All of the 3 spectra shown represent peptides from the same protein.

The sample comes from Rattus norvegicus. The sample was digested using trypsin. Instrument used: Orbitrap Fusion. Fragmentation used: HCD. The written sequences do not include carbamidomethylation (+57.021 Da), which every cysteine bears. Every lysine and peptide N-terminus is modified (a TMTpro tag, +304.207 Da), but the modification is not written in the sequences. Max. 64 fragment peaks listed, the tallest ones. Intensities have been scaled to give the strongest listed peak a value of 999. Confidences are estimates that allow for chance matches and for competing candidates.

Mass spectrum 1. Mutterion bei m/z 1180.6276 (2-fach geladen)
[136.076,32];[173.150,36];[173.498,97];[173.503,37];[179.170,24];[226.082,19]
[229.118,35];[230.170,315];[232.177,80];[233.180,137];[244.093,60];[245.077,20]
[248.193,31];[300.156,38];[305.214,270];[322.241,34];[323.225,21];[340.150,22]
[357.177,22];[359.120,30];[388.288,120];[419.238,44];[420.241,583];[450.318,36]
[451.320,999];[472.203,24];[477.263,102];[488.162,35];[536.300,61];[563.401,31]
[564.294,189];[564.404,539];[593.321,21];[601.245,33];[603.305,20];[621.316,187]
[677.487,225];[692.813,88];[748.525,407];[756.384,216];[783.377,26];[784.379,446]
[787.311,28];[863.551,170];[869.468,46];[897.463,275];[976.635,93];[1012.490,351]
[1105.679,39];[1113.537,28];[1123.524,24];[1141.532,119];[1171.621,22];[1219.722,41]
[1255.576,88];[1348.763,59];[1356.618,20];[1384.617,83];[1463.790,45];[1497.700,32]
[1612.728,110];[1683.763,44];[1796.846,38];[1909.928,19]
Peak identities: y1 +K 451.320; y2 +L 564.404; y3 +L 677.487; y4 +A 748.525; y5 +D 863.551; y6 +L 976.635; y7 +E 1105.679; y8 +N 1219.722; y9 +E 1348.763; y10 +D 1463.790; b1 +D 420.241; b2 +G 477.263; b3 +S 564.294; b4 +G 621.316; b5 +Y 784.379; b6 +I 897.463; b7 +D 1012.490; b8 +E 1141.532; b9 +N 1255.576; b10 +E 1384.617; b11 +L 1497.700; b12 +D 1612.728; b13 +A 1683.763; b14 +L 1796.846; b15 +L 1909.928; b4-H2O 603.305; b8-H2O 1123.524; a3 536.300; a4 593.321; a5 756.384; a6 869.468; a8 1113.537; a10 1356.618; precursor-H2O++ 1171.621; internal EN-H2O 226.082; internal ID 229.118; internal EN 244.093; internal DE 245.077; internal LDA 300.156; internal NEL 357.177; internal DEN 359.120; internal IDEN 472.203; internal DENE 488.162; immonium Y 136.076; intact tag 305.214
Shortlist:
- DGSGYIDENELDALLK, probability 99%

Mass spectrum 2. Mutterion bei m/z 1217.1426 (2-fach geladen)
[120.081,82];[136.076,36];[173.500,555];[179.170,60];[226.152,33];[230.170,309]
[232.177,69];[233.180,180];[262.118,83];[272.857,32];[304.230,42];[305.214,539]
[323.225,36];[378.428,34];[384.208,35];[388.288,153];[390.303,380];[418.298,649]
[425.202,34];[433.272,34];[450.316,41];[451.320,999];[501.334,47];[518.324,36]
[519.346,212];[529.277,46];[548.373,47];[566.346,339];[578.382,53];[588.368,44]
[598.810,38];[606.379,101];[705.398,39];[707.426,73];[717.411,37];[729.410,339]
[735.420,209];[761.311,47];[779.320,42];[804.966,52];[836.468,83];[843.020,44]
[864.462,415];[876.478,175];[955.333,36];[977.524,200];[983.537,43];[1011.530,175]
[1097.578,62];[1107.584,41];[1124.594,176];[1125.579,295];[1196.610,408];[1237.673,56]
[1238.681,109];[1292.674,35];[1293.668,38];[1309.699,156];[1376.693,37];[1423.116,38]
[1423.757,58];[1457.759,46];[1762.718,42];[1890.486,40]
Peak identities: y1 +K 451.320; y2 +D 566.346; y3 +Y 729.410; y4 +F 876.478; y5 +T 977.524; y6 +F 1124.594; y7 +I 1237.673; b1 +L 418.298; b2 +T 519.346; b3 +S 606.379; b4 +E 735.420; b5 +E 864.462; b6 +F 1011.530; b7 +N 1125.579; b8 +A 1196.610; b9 +I 1309.699; b2-H2O 501.334; b3-H2O 588.368; b4-H2O 717.411; b9-NH3 1292.674; a1 390.303; a3 578.382; a4 707.426; a5 836.468; a6 983.537; a7 1097.578; internal FN 262.118; immonium F 120.081; immonium Y 136.076; intact tag 305.214; b9-NH3 iso1 1293.668
Shortlist:
- LTSEEFNAIFTFYDK, probability 99%

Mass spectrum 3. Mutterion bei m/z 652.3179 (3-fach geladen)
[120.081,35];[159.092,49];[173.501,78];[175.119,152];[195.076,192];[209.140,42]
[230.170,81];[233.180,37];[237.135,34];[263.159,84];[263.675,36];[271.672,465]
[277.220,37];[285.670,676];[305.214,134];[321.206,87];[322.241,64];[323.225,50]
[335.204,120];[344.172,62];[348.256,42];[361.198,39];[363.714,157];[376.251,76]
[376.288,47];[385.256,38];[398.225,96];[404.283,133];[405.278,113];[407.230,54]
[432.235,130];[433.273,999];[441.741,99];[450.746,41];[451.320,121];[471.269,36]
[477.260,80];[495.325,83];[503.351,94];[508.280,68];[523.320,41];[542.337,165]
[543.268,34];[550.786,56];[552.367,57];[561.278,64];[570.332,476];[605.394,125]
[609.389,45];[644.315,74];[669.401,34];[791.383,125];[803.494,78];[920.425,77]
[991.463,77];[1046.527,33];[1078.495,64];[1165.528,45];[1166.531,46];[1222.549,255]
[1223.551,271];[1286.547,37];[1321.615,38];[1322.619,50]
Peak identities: y1 +R 175.119; y2 +W 361.198; y3 +A 432.235; y4 +E 561.278; y11 1286.547; b1 +Q 433.273; b2 +H 570.332; b2++ 285.670; b3 +V 669.401; b3++ 335.204; b4++ +G 363.714; b5++ +S 407.230; b6++ +S 450.746; b8++ +AE 550.786; y2-NH3 344.172; y4-H2O 543.268; y5-CH4SO 644.315; y6-CH4SO 791.383; y7-CH4SO 920.425; y8-CH4SO 991.463; y9-CH4SO 1078.495; y10-CH4SO 1165.528; y11-CH4SO 1222.549; y12-CH4SO 1321.615; b5-H2O++ 398.225; b6-H2O++ 441.741; b7-H2O++ 477.260; a1 405.278; a2 542.337; internal HV-CO 209.140; internal HV 237.135; immonium F 120.081; immonium W 159.092; intact tag 305.214; y10-CH4SO iso1 1166.531; y11-CH4SO iso1 1223.551; y12-CH4SO iso1 1322.619
Shortlist:
- QHVGSSAEFM[+15.9949]EAWR, probability 99%

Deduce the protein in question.
Calretinin (Calb2, P47728).

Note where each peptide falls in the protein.
QHVGSSAEFMEAWR (104-117), LTSEEFNAIFTFYDK (195-209), DGSGYIDENELDALLK (210-225).

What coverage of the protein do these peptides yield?
The protein has 271 residues and they cover 45 of them (17%).